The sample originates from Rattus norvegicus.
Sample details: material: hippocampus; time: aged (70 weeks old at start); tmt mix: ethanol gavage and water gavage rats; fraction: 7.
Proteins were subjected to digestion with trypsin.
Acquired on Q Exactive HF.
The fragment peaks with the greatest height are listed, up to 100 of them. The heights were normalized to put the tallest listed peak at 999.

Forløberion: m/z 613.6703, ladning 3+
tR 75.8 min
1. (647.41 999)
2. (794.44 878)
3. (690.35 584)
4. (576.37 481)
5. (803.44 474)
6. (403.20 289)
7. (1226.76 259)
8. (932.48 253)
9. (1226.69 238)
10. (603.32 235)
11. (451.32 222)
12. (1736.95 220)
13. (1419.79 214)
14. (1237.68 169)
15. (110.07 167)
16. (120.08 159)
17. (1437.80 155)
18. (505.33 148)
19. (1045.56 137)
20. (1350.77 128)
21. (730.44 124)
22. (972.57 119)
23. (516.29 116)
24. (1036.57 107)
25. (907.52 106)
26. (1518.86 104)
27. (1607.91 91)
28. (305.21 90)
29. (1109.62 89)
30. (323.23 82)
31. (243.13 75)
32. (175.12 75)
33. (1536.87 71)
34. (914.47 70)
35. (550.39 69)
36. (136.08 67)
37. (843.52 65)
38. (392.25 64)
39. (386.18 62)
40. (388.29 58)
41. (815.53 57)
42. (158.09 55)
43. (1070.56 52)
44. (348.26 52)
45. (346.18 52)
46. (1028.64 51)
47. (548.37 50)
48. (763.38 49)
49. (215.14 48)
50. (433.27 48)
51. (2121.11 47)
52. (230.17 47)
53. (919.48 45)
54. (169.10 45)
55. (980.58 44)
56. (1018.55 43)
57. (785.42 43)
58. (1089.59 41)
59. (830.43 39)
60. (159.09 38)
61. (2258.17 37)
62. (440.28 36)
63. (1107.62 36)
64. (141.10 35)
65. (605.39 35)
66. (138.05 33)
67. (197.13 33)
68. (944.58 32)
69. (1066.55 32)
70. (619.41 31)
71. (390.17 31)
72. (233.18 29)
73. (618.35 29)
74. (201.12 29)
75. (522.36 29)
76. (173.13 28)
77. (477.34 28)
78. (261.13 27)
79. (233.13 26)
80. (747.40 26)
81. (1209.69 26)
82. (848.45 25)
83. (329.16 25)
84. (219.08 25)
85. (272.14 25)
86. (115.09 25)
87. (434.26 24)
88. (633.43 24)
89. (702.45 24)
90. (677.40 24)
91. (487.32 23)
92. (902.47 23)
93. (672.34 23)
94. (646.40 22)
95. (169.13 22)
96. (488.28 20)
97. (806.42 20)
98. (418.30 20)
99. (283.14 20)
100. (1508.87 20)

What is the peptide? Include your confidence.
[TMTpro]-SIAAM[Oxidation]LELSSIGGGGR [0.99]

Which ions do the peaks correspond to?
158.09: y1-NH3, 173.13: int. LS-CO, 175.12: y1, 201.12: int. LS, 215.14: int. LE-CO, 219.08: int. AM[Oxidation], 233.13: int. M[Oxidation]L-CO, 243.13: int. LE, 261.13: int. M[Oxidation]L, 272.14: y3-NH3, 305.21: tag ion, 329.16: y4-NH3, 346.18: y4, 386.18: y5-NH3, 390.17: int. M[Oxidation]LE, 392.25: b1, 403.20: y5, 477.34: a2, 487.32: b2-H2O, 505.33: b2, 516.29: y6, 548.37: a3, 576.37: b3, 603.32: y7, 619.41: a4, 647.41: b4, 672.34: y8-H2O, 690.35: y8, 730.44: b5-CH4SO, 785.42: y9-H2O, 794.44: b5, 803.44: y9, 843.52: b6-CH4SO, 907.52: b6, 914.47: y10-H2O, 932.48: y10, 972.57: b7-CH4SO, 1018.55: b7-H2O, 1036.57: b7, 1045.56: y11

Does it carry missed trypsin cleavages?
There are none.

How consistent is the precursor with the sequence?
Calculated m/z: 613.6704; error: -0.1 ppm.

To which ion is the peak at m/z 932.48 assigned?
What appears at m/z 932.48 is y10, namely the last 10 residues (ELSSIGGGGR), charge 1+.